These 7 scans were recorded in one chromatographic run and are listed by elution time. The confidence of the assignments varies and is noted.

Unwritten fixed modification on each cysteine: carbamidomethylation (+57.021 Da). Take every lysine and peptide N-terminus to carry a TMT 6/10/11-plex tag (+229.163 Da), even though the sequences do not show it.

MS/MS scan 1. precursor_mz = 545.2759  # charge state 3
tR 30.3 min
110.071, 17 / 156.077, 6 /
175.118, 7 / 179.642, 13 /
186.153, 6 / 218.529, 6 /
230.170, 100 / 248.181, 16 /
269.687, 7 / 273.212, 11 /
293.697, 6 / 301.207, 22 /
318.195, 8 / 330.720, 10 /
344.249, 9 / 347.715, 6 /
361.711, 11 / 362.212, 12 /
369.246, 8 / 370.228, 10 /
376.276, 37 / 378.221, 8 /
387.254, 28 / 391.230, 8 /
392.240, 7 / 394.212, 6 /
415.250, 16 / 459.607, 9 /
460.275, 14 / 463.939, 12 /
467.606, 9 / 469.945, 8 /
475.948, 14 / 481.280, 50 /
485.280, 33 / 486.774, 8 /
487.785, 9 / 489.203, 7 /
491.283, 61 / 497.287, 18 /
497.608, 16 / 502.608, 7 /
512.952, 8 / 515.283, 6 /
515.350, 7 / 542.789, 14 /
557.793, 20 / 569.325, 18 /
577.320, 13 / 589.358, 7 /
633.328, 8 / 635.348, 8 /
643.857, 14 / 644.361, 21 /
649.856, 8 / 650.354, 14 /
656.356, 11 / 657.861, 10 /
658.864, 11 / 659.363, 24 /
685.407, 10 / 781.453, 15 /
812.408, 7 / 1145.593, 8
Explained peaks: 376.276: y1 +K, 330.720: y3²⁺ +QR, 301.207: b1 +A, 415.250: b2 +N, 633.328: b4 +M[+15.9949]A, 515.350: y2-NH3, 487.785: y7-H3PO4²⁺, 569.325: b4-CH4SO, 273.212: a1, 387.254: a2, 230.170: tag ion
Possible identities: {"ANM[+15.9949]AS[+79.9663]SSQRK": "35%", "ANM[+15.9949]ASSS[+79.9663]QRK": "35%", "ANM[+15.9949]ASS[+79.9663]SQRK": "30%"}
The doubt is over which residue is modified.

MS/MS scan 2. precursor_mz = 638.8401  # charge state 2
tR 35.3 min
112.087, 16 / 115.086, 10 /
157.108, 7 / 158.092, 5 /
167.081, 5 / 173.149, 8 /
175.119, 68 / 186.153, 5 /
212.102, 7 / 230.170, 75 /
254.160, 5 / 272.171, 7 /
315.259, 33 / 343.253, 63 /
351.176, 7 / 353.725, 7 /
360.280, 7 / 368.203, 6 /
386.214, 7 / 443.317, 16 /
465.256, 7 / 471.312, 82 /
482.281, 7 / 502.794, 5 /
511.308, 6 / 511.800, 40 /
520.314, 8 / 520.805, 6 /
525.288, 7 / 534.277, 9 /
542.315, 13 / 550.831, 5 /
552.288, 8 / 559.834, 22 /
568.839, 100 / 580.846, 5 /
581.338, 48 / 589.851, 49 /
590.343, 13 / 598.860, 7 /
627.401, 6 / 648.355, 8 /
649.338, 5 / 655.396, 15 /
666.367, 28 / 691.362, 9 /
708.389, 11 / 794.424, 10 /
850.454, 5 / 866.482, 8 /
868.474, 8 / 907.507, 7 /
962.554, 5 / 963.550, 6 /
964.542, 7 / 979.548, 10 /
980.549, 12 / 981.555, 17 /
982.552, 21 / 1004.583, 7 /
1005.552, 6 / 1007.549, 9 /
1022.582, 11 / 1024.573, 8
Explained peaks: 175.119: y1 +R, 542.315: y4 +PNR, 343.253: b1 +L, 471.312: b2 +Q, 157.108: y1-H2O, 158.092: y1-NH3, 525.288: y4-NH3, 708.389: y6-H3PO4, 1004.583: b7-H3PO4, 502.794: b7-H3PO4²⁺, 315.259: a1, 443.317: a2, 589.851: precursor-H3PO4²⁺, 368.203: internal PNR, 112.087: imm R-NH3, 230.170: tag ion
Possible identities: {"LQPS[+79.9663]PNRR": "99%"}

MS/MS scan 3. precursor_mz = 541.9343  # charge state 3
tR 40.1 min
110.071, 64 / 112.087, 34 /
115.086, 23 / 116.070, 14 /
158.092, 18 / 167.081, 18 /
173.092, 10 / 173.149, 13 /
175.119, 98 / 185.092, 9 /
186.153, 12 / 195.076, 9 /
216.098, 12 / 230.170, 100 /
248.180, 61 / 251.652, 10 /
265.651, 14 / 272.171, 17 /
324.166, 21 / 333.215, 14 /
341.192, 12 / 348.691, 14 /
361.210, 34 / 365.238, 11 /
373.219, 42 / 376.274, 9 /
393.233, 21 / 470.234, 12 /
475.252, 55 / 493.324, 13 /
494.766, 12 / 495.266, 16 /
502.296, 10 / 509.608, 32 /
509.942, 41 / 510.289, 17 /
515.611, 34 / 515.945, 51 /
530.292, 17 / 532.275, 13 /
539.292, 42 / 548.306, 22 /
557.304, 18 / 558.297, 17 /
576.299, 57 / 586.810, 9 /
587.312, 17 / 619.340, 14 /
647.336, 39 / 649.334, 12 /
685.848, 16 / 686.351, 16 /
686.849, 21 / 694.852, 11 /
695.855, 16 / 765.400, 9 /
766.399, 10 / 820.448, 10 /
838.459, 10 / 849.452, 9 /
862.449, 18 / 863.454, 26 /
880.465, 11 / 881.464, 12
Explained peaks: 175.119: y1 +R, 373.219: y3 +PT, 361.210: b1 +M, 475.252: b2 +N, 576.299: b3 +T, 647.336: b4 +A, 158.092: y1-NH3, 539.292: y5-H3PO4, 333.215: a1, 548.306: a3, 619.340: a4, 341.192: internal PSR, 112.087: imm R-NH3, 230.170: tag ion
Possible identities: {"MNTAPSRPS[+79.9663]PTR": "80%", "MNTAPS[+79.9663]RPSPTR": "15%"}
The doubt is over which residue is modified.

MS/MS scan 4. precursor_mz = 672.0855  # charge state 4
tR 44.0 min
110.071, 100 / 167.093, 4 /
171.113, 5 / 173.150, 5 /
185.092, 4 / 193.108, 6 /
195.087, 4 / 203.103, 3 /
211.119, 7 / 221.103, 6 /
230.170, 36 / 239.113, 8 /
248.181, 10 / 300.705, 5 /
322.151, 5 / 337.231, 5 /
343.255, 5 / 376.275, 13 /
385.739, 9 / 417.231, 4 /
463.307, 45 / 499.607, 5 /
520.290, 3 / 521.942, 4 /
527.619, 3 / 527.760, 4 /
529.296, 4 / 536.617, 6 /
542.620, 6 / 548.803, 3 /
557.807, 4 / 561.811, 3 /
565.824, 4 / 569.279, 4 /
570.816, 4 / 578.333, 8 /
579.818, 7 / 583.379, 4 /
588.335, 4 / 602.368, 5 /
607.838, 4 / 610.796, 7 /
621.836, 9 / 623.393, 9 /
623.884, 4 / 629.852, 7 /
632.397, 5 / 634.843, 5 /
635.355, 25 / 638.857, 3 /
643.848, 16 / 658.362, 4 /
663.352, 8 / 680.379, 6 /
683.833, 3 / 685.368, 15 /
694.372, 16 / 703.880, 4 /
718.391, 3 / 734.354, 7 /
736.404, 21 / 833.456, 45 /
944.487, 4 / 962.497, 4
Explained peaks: 376.275: y1 +K, 463.307: y2 +S, 578.333: y3 +D, 635.355: y4 +G, 736.404: y5 +T, 833.456: y6 +P, 417.231: y6²⁺, 962.497: y7 +E, 343.255: b1 +L, 300.705: b3²⁺ +TR, 527.760: b7²⁺, 718.391: y5-H2O, 944.487: y7-H2O, 583.379: b3-NH3, 385.739: b5-H3PO4²⁺, 529.296: b8-H3PO4²⁺, 569.279: b8-H2O²⁺, 579.818: b9-H3PO4²⁺, 643.848: b10-H3PO4²⁺, 683.833: b10-H2O²⁺, 694.372: b11-H3PO4²⁺, 734.354: b11-H2O²⁺, 185.092: internal TT-H2O, 203.103: internal TT, 211.119: internal TH-CO, 221.103: internal TH-H2O, 239.113: internal TH, 110.071: imm H, 230.170: tag ion
Possible identities: {"LTRTS[+79.9663]GETTQTHTEPTGDSK": "65%", "LTRT[+79.9663]SGETTQTHTEPTGDSK": "25%"}
The doubt is over which residue is modified.

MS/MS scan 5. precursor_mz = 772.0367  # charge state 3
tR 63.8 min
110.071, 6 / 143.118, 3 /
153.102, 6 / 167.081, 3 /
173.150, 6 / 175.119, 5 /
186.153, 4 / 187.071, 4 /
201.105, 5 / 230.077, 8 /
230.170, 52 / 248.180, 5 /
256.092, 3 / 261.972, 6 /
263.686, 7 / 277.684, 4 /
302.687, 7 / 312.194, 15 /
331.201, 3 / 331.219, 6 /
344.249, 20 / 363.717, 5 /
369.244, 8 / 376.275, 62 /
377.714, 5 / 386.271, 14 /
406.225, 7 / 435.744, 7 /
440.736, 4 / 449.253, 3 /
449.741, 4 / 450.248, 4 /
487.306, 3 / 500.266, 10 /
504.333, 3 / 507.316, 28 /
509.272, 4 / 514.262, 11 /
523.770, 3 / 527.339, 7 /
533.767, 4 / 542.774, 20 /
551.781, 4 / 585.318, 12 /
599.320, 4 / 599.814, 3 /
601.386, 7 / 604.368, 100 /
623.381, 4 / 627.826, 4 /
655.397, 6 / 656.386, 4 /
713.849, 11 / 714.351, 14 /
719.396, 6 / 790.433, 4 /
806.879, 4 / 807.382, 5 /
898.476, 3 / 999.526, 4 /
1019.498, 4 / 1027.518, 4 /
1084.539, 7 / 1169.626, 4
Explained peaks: 376.275: y1 +K, 507.316: y2 +M, 604.368: y3 +P, 302.687: y3²⁺, 719.396: y4 +D, 790.433: y5 +A, 1019.498: y8 +GGD, 386.271: b1 +R, 277.684: b3²⁺ +PA, 623.381: b4-H3PO4, 312.194: b4-H3PO4²⁺, 377.714: b5-H3PO4²⁺, 406.225: b6-H3PO4²⁺, 898.476: b7-H3PO4, 449.741: b7-H3PO4²⁺, 1027.518: b8-H3PO4, 514.262: b8-H3PO4²⁺, 1084.539: b9-H3PO4, 542.774: b9-H3PO4²⁺, 599.320: b10-H3PO4²⁺, 627.826: b11-H3PO4²⁺, 713.849: b13-H3PO4²⁺, 806.879: b15-H3PO4²⁺, 187.071: internal EG, 230.077: internal GGD, 230.170: tag ion, 714.351: b13-H3PO4²⁺ 13C, 807.382: b15-H3PO4²⁺ 13C
Possible identities: {"RPAS[+79.9663]MGSEGLGGDADPMK": "99%"}

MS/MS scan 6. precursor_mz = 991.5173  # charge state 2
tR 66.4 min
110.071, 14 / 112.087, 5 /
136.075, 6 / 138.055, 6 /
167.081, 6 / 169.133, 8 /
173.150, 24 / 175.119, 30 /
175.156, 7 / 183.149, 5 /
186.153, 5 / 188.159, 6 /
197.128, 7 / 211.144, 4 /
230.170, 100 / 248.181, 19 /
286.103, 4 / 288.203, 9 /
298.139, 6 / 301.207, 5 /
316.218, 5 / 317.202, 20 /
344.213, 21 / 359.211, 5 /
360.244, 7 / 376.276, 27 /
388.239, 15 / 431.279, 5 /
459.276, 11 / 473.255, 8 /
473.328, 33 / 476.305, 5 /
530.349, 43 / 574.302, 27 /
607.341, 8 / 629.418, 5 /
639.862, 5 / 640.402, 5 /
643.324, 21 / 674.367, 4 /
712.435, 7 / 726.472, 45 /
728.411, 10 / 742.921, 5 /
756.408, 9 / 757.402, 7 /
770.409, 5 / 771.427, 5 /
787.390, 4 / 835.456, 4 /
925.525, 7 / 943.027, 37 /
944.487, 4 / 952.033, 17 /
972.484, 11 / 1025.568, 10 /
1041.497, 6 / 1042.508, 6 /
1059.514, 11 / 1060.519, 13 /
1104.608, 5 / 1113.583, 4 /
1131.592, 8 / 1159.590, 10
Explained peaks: 376.276: y1 +K, 473.328: y2 +P, 530.349: y3 +G, 629.418: y4 +V, 726.472: y5 +P, 317.202: b1 +S, 388.239: b2 +A, 459.276: b3 +A, 574.302: b4 +D, 643.324: b5-H3PO4, 756.408: b6-H3PO4, 972.484: b8-H3PO4, 1059.514: b9-H3PO4, 360.244: a2, 431.279: a3, 230.170: tag ion, 1060.519: b9-H3PO4 13C
Possible identities: {"SAADS[+79.9663]ISESVPVGPK": "80%", "SAADSIS[+79.9663]ESVPVGPK": "15%", "SAADSISES[+79.9663]VPVGPK": "5%"}
The doubt is over which residue is modified.

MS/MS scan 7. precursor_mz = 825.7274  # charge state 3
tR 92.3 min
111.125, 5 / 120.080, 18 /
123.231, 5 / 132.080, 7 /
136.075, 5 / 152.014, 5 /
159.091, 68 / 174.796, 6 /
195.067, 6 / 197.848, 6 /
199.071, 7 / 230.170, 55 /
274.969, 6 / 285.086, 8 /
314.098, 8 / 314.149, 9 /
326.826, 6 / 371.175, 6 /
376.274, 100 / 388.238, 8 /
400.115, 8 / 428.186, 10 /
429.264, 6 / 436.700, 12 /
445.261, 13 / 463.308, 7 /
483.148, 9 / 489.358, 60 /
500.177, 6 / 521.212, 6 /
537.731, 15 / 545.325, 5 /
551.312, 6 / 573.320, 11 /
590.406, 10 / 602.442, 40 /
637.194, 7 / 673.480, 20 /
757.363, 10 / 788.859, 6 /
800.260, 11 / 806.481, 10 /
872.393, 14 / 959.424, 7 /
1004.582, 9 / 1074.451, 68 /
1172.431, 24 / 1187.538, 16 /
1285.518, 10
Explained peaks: 376.274: y1 +K, 489.358: y2 +I, 602.442: y3 +L, 673.480: y4 +A, 1004.582: y7 +DDT, 388.238: b2 +GT, 445.261: b3 +G, 573.320: b4 +Q, 1172.431: b9, 1285.518: b10 +I, 757.363: b6-H3PO4, 872.393: b7-H3PO4, 959.424: b8-H3PO4, 1074.451: b9-H3PO4, 1187.538: b10-H3PO4, 545.325: a4, 159.091: imm W, 230.170: tag ion
Possible identities: {"GTGQS[+79.9663]DDSDIWDDTALIK": "99%"}

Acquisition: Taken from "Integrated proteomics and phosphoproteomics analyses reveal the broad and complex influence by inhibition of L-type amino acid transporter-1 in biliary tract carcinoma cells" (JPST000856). Material from Homo sapiens was analysed. Recorded for this sample: strain: HuCCT1; material: biliary tract cancer cells; extract: IMAC phosphopeptide enrichment. Proteins were proteolysed with trypsin. Instrument for these spectra: Q Exactive.